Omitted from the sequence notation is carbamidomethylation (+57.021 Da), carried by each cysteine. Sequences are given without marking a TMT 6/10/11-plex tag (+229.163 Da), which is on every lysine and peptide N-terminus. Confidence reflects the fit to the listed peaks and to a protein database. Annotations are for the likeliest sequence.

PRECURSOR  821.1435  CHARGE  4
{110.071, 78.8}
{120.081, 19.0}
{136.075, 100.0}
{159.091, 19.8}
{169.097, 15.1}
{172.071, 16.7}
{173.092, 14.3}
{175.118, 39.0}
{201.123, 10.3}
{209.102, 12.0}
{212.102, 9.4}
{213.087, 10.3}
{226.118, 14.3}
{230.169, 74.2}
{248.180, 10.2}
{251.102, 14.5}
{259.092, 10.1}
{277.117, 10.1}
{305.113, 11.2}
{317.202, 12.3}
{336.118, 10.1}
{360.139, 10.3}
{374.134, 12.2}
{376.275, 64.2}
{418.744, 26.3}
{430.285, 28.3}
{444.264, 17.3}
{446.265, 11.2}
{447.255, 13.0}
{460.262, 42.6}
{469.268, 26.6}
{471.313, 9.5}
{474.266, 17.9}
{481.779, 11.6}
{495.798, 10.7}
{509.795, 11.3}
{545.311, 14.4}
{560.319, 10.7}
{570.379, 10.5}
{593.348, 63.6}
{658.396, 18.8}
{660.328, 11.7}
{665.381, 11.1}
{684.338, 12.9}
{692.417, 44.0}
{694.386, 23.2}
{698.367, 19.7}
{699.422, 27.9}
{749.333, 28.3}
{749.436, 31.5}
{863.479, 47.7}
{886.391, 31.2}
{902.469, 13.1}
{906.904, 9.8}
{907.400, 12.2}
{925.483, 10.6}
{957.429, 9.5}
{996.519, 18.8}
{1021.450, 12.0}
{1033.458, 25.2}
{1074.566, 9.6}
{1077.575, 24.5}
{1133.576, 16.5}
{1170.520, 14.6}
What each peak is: y1 +R = 175.118, y7 = 749.333, y8 +H = 886.391, y9 +F = 1033.458, y10 +H = 1170.520, y16^2+ = 906.904, y17^2+ +T = 957.429, y19^2+ +GA = 1021.450, b1 +S = 317.202, b2 +I = 430.285, b3 +Y = 593.348, b4 +V = 692.417, b5 +G = 749.436, b6 +N = 863.479, b8 +VD = 1077.575, internal GN = 172.071, internal AT = 173.092, internal AH = 209.102, internal EE = 259.092, internal DYG = 336.118, H immonium = 110.071, F immonium = 120.081, Y immonium = 136.075, whole tag = 230.169, y16^2+ isotope = 907.400
Likeliest peptide: SIYVGNVDYGATAEELEAHFHGCGSVNR, very high, 99%
Chemical formula: C139[13C]4H214N39[15N]O47S
Monoisotopic mass: 3280.5410 Da
Precursor error: +1.2 ppm
Bond coverage: 15 of 27
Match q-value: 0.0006
Neutral mass: 3280.545 Da
Order taken from the database: V7-D8, G10-A11, A13-A18, G22-N27

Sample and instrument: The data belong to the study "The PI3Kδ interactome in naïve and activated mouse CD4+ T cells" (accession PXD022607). Material from Mus musculus was analysed. Sample conditions: material: CD4+ T cell blasts; extract: streptavidin affinity purification; mixed: p110δ-AviTag vs control pull-down, unstimulated vs TCR-stimulated. Digested with trypsin. Tandem mass spectra were obtained on Q Exactive Plus by means of HCD fragmentation.